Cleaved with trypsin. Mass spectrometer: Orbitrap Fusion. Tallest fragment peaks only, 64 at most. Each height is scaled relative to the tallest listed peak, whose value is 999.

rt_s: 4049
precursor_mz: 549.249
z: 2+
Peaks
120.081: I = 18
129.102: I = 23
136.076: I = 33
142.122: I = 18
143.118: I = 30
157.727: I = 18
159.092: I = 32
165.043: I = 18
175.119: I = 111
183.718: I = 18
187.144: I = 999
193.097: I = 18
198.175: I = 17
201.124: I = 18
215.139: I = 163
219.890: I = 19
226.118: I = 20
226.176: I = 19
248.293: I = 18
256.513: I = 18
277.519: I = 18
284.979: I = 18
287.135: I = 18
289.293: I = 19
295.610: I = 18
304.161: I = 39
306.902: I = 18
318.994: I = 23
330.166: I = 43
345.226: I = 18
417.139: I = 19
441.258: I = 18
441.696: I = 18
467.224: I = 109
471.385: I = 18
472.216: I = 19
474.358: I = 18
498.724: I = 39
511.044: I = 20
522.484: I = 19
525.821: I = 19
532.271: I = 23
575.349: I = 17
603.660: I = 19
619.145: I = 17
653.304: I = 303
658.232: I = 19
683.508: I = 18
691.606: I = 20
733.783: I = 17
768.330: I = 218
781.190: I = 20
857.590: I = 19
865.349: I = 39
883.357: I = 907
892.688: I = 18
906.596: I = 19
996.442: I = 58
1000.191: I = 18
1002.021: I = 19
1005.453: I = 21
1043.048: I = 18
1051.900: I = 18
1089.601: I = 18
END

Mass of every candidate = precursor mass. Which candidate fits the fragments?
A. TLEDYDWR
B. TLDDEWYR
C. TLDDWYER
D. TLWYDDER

C - TLDDWYER. In terms of matched b and y ions, the counts are 5 for A, 8 for B, 10 for C and 6 for D.

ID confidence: 0.99
What each peak is:
- y1 +R, 175.119
- y2 +E, 304.161
- y3 +Y, 467.224
- y4 +W, 653.304
- y5 +D, 768.330
- y6 +D, 883.357
- y7 +L, 996.442
- y7++, 498.724
- b2 +TL, 215.139
- b3 +D, 330.166
- y2-NH3, 287.135
- y6-H2O, 865.349
- a2, 187.144
- int(DDW), 417.139
- imm(Y), 136.076
- imm(W), 159.092